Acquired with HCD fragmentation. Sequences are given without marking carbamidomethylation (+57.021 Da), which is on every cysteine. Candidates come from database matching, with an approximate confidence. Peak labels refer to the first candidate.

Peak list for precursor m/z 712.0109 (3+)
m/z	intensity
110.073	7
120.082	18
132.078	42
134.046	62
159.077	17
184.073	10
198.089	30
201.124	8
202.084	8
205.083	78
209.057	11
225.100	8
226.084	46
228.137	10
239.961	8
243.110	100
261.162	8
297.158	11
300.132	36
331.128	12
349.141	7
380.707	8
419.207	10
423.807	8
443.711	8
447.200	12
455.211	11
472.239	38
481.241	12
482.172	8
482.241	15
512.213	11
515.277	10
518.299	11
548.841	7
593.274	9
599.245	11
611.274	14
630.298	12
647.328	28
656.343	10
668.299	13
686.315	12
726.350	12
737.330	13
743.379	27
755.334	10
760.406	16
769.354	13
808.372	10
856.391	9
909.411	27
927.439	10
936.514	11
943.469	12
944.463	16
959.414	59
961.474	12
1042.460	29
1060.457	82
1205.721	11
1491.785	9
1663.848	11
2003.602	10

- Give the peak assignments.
  y1 (134.046), y2 (205.083), y4 (349.141), y7 (686.315), y10 (959.414), y11 (1060.457), b2 (243.110), b3 (300.132), b4 (447.200), b6 (647.328), b7 (760.406), b9 (961.474), y4-H2O (331.128), y7-H2O (668.299), y11-H2O (1042.460), b2-H2O (225.100), b2-NH3 (226.084), b6-NH3 (630.298), b7-NH3 (743.379), b9-H2O (943.469), b9-NH3 (944.463), a4 (419.207), int TG (159.077), int NS-H2O (184.073), int SL (201.124), int NS (202.084), int LN (228.137), Imm-H (110.073), Imm-F (120.082)

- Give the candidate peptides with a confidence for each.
  NQGFSLLNSLTGTN[+0.9840]HSIGSAD (99%)

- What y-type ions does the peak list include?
  y1, y2, y4, y7, y10 and y11.

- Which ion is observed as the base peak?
  m/z 243.110 is assigned as b2, that is, the first 2 residues (NQ), charge 1+.

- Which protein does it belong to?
  Alpha- and gamma-adaptin-binding protein p34 (AAGAB, Q6PD74), residues 181 to 201.